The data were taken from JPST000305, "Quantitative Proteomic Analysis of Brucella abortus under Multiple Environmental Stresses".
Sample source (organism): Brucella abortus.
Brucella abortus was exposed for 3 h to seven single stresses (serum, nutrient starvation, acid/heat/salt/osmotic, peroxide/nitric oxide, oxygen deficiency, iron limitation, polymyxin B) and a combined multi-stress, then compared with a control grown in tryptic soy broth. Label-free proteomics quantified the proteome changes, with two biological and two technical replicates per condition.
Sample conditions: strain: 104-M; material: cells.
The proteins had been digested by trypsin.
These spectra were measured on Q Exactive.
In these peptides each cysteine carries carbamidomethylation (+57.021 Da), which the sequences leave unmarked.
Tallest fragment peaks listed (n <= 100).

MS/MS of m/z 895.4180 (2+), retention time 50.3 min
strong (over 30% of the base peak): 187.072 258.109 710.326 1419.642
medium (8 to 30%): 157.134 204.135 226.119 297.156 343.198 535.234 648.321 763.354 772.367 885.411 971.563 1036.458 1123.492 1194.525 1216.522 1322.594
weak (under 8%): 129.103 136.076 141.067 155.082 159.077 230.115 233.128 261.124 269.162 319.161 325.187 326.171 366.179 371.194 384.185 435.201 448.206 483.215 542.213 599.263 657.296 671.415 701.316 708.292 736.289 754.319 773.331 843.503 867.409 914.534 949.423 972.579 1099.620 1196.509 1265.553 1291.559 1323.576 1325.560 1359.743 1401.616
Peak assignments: y2 at 204.14, y3 at 319.16, y4 at 448.21, y5 at 535.23, y6 at 648.32, y7 at 763.35, y8 at 949.42, y9 at 1036.46, y10 at 1123.49, y11 at 1194.53, y12 at 1265.55, y13 at 1322.59, y14 at 1419.64, y14²⁺ at 710.33, b2 at 187.07, b3 at 258.11, b4 at 371.19, y1-H2O at 129.10, y14-H2O at 1401.62, y14-H2O²⁺ at 701.32, a2 at 159.08, a3 at 230.12, a4 at 343.20, int(PG) at 155.08, int(PGA) at 226.12, int(PGAA) at 297.16, int(PGAAS) at 384.19
Putative IDs:
1. GEAIPGAASSWDISEDGK 0.99
Modifications: none; Calculated mass: 1788.8166 Da; Error: +2.7 ppm; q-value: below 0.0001; Organism: Brucella abortus; Measured neutral mass: 1788.821 Da
Likely interfering peptide: MESHNHPSYIEPYQGAATGVGGILR, charge 3, m/z 895.44; its peaks: b6 at 736.29, y9 at 843.50, y11 at 971.56, y12 at 1099.62, b11 at 1325.56, y14 at 1359.74